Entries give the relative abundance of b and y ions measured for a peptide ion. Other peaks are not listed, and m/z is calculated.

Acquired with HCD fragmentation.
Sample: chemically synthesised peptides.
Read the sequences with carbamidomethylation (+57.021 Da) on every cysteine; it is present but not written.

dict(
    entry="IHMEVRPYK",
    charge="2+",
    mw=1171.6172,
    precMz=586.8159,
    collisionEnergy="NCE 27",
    peak_list={147.113: (20, "y1"), 251.150: (54, "b2"), 382.191: (14, "b3"), 407.229: (7, "y3"), 530.274: (92, "y8^2"), 610.302: (4, "b5"), 662.398: (8, "y5"), 766.403: (6, "b6"), 791.441: (21, "y6"), 922.482: (100, "y7")}
)

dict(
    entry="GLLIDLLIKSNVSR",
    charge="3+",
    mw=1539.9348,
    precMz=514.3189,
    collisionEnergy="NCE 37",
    peak_list={171.113: (23, "b2"), 175.119: (13, "y1"), 262.151: (6, "y2"), 284.197: (14, "b3"), 345.698: (12, "y6^2"), 361.219: (4, "y3"), 397.281: (1, "b4"), 402.240: (12, "y7^2"), 458.782: (15, "y8^2"), 475.262: (11, "y4"), 515.324: (22, "y9^2"), 562.294: (70, "y5"), 572.838: (34, "y10^2"), 629.380: (26, "y11^2"), 685.922: (11, "y12^2"), 690.389: (100, "y6"), 803.473: (85, "y7"), 916.557: (40, "y8"), 1029.641: (10, "y9"), 1144.668: (18, "y10")}
)

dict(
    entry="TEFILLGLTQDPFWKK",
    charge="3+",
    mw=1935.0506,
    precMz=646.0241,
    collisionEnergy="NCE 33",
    peak_list={147.113: (10, "y1"), 231.098: (100, "b2"), 275.208: (18, "y2"), 353.208: (7, "y5^2"), 378.166: (35, "b3"), 461.287: (10, "y3"), 491.250: (12, "b4"), 525.274: (8, "y8^2"), 610.327: (22, "y10^2"), 666.869: (38, "y11^2"), 705.408: (64, "y5"), 723.411: (42, "y12^2"), 779.953: (17, "y13^2"), 820.435: (18, "y6"), 853.487: (28, "y14^2"), 948.494: (10, "y7"), 1049.542: (29, "y8"), 1162.625: (10, "y9"), 1219.647: (55, "y10"), 1332.731: (11, "y11")}
)

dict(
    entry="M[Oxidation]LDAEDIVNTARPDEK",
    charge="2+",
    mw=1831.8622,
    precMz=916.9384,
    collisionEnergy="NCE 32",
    peak_list={147.113: (9, "y1"), 261.127: (52, "b2"), 276.155: (35, "y2"), 376.154: (52, "b3"), 447.191: (25, "b4"), 488.235: (35, "y4"), 571.812: (3, "y10^2"), 576.233: (12, "b5"), 644.336: (17, "y5"), 691.260: (34, "b6"), 693.847: (4, "y12^2"), 715.373: (20, "y6"), 729.365: (20, "y13^2"), 786.879: (16, "y14^2"), 804.344: (9, "b7"), 816.421: (28, "y7"), 843.421: (7, "y15^2"), 903.413: (3, "b8"), 930.464: (83, "y8"), 1029.532: (100, "y9"), 1142.616: (48, "y10"), 1257.643: (65, "y11"), 1345.642: (8, "b12"), 1386.686: (38, "y12"), 1457.723: (34, "y13"), 1557.721: (9, "b14"), 1572.750: (43, "y14"), 1685.834: (4, "y15")}
)

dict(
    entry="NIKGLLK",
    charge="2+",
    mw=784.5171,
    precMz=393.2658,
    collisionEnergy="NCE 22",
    peak_list={147.113: (37, "y1"), 228.134: (25, "b2"), 260.197: (7, "y2"), 279.702: (2, "y5^2"), 336.244: (18, "y6^2"), 356.229: (1, "b3"), 413.251: (1, "b4"), 430.302: (28, "y4"), 526.335: (15, "b5"), 558.397: (100, "y5"), 639.419: (25, "b6"), 671.481: (11, "y6")}
)

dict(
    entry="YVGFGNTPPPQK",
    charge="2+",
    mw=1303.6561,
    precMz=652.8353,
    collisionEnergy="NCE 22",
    peak_list={147.113: (5, "y1"), 263.139: (54, "b2"), 275.171: (1, "y2"), 320.160: (15, "b3"), 372.224: (8, "y3"), 467.229: (10, "b4"), 469.277: (10, "y4"), 493.259: (3, "y9^2"), 521.769: (36, "y10^2"), 524.250: (3, "b5"), 566.330: (46, "y5"), 571.304: (13, "y11^2"), 638.293: (3, "b6"), 667.377: (10, "y6"), 739.341: (12, "b7"), 781.420: (8, "y7"), 836.394: (2, "b8"), 838.442: (39, "y8"), 933.446: (2, "b9"), 985.510: (11, "y9"), 1030.499: (1, "b10"), 1042.532: (100, "y10"), 1141.600: (2, "y11"), 1158.558: (3, "b11")}
)